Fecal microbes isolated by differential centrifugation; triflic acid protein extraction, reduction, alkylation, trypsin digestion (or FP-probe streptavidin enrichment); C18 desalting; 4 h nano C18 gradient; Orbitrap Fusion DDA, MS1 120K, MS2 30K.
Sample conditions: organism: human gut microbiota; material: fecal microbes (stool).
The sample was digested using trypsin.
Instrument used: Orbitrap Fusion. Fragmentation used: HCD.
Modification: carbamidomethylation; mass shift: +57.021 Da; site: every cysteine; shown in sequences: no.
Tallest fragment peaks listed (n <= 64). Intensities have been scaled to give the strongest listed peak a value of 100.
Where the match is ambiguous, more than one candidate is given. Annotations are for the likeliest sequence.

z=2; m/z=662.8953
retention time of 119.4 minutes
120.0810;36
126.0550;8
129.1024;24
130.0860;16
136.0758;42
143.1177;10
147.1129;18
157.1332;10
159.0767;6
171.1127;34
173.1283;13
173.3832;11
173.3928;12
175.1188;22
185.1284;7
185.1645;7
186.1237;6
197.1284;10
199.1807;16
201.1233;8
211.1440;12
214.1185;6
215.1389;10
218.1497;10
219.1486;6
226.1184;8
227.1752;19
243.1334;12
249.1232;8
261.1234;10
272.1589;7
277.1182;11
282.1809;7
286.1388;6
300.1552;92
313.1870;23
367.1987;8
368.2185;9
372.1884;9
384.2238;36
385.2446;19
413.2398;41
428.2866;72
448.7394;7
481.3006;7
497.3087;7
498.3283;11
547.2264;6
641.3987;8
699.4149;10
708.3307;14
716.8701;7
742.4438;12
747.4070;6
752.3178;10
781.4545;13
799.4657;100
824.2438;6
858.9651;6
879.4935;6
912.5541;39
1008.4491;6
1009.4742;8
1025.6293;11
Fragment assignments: 147.1129: y1, 218.1497: y2, 428.2866: y4, 641.3987: y6, 742.4438: y7, 799.4657: y8, 912.5541: y9, 1025.6293: y10, 171.1127: b2, 300.1552: b3, 413.2398: b4, 129.1024: y1-H2O, 130.0860: y1-NH3, 201.1233: y2-NH3, 781.4545: y8-H2O, 879.4935: b9-H2O, 143.1177: a2, 272.1589: a3, 385.2446: a4, 157.1332: LA-CO internal, 159.0767: GT internal, 185.1284: LA internal, 186.1237: NV-CO internal, 197.1284: VP internal, 199.1807: LL-CO internal, 211.1440: PL internal, 214.1185: NV internal, 215.1389: EL-CO internal, 227.1752: LL internal, 243.1334: EL internal, 282.1809: PLA internal, 372.1884: GTNV internal
Likeliest peptide: LGELLGTNVPLAK
Posterior probability: 0.99
Modifications: none; Chemical formula: C60H105N15O18; Precursor mass error: -0.1 ppm; Matched intensity: 64%; Bond coverage: 9 of 12; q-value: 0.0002; Measured neutral mass: 1323.776 Da